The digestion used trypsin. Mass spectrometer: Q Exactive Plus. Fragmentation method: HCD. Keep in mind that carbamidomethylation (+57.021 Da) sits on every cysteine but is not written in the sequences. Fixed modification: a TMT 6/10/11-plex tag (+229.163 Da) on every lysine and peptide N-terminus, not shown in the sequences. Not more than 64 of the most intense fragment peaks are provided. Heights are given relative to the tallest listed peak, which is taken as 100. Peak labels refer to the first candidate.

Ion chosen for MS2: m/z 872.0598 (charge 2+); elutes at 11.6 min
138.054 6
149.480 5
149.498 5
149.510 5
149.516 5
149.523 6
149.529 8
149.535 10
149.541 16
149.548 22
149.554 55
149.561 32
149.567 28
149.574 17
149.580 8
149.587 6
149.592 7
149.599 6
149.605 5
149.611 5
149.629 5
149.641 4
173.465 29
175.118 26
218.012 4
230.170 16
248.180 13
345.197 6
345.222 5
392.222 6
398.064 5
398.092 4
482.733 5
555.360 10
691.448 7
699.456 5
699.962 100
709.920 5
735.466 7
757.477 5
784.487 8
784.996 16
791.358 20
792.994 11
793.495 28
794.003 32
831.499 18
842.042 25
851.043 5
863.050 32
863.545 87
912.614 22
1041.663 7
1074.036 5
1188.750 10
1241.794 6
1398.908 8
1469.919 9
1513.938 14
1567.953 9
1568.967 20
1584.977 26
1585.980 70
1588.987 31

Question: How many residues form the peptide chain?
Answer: Residue count: 9.

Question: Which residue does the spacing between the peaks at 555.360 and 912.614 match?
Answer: Gap 357.254: lysine (K) with a TMT 6/10/11-plex tag, residue mass 357.258.

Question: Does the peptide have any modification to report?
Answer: No, there is none to report.

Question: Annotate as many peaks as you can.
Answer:
y1	175.118
y3	345.222
y5	555.360
y6	912.614
y7	1041.663
b1	345.197
b3	831.499
b4	1188.750
b6	1398.908
b6^2	699.962
b7	1469.919
b7^2	735.466
b8	1568.967
b8^2	784.996
b6-NH3^2	691.448
parent-H2O^2	863.050
parent-NH3^2	863.545
whole tag	230.170

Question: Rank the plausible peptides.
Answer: DKEKPLAVR (secure, 99%)

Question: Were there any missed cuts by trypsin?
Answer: Missed cleavages: 1; C-terminal to K2.